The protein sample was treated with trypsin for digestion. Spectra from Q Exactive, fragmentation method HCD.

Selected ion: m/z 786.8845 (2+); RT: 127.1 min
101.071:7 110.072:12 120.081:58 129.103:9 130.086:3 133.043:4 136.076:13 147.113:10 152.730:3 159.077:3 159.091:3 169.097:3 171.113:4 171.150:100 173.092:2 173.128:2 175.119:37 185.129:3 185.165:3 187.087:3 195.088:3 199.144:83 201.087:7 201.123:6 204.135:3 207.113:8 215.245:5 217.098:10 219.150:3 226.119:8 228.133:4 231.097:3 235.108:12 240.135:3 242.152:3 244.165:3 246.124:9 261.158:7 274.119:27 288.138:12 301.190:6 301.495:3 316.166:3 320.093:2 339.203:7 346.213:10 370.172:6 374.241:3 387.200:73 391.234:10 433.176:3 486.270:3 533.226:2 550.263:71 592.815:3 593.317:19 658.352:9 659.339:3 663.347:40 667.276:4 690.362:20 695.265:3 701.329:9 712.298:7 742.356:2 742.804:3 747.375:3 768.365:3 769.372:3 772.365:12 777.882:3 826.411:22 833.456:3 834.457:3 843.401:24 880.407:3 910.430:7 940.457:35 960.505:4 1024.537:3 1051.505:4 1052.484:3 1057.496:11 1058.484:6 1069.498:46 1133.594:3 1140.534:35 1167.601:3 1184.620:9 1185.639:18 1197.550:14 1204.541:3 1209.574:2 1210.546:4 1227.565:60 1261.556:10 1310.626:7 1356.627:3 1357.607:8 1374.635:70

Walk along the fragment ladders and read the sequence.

The neutral mass is 1571.754 Da for the 2+ precursor at m/z 786.8845.

y ladder (C-terminus first), start = water + proton (19.018):
y1 175.119: +156.101 = R
y3 387.200: +212.081 = a gap, perhaps D + P
y4 550.263: +163.063 = Y
y5 663.347: +113.084 = L/I
y6 826.411: +163.064 = Y
y7 940.457: +114.046 = N
y8 1069.498: +129.041 = E
y9 1140.534: +71.036 = A
y10 1227.565: +87.031 = S
y11 1374.635: +147.070 = F
Gap from the last y ion to MH+: 198.13 = a gap consistent with V + V

In the b series, reading runs from the N-terminus and begins at a proton (1.007):
b2 199.144: +198.137 = a gap consistent with V + V
b3 346.213: +147.069 = F
b? 747.375: +401.162 = an unassigned stretch
b? 910.430: +163.055 = Y

That gives {198.137}FSAENYLY{212.081}R; these steps do not settle the rest. I and L are not distinguished.

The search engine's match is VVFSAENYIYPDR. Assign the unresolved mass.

198.137 = VV (calculated 198.137)
212.081 = PD (calculated 212.080)
The peptide's calculated mass is 1571.762 Da.

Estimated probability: 0.99
Fragment matches: immonium F (120.081), immonium Y (136.076), internal SA (159.077), a2+ (171.150), internal AE-CO (173.092), y1+ (175.119), b2+ (199.144), internal AE (201.087), internal FS-CO (207.113), internal FS-H2O (217.098), internal FS (235.108), b3+ (346.213), y3-NH3+ (370.172), y3+ (387.200), b5-H2O+ (486.270), y4+ (550.263), y5+ (663.347), b7+ (747.375), precursor-H2O++ (777.882), y6+ (826.411), b8+ (910.430), y7+ (940.457), y8+ (1069.498), y9+ (1140.534), y10-NH3+ (1210.546), y10+ (1227.565), y11-H2O+ (1356.627), y11-NH3+ (1357.607), y11+ (1374.635)